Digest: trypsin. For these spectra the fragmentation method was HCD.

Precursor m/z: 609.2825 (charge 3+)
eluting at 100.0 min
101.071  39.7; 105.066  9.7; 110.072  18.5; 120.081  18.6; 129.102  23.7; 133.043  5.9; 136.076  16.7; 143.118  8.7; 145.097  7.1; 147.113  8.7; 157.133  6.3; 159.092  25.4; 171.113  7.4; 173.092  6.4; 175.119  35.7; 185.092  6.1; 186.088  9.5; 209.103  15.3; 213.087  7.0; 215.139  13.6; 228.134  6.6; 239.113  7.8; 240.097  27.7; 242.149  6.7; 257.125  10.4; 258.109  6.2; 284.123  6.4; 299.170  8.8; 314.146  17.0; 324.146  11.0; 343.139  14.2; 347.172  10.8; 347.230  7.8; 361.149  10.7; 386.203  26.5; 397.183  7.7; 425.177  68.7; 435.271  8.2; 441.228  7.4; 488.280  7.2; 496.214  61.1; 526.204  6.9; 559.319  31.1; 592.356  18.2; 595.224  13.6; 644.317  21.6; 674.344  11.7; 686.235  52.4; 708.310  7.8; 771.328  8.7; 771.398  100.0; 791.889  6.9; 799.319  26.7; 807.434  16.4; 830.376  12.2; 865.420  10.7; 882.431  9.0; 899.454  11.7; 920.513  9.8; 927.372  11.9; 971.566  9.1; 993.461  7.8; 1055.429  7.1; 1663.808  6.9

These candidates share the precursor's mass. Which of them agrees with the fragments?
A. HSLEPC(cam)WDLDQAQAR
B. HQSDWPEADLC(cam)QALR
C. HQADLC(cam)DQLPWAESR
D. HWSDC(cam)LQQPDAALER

D - HWSDC(cam)LQQPDAALER. Matched b and y ions: 1 for A, 1 for B, 1 for C and 13 for D.

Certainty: 99%
Fragment assignments:
immonium Q: 101.071
immonium H: 110.072
immonium C(cam): 133.043
immonium W: 159.092
y1: 175.119
internal-DAA: 258.109
internal-PDA: 284.123
b2: 324.146
y7²⁺: 386.203
y8-H2O²⁺: 441.228
y4: 488.280
b4: 526.204
y5: 559.319
y6: 674.344
b5: 686.235
a6: 771.328
y7: 771.398
b6: 799.319
y8-NH3: 882.431
y8: 899.454
b7: 927.372
b8: 1055.429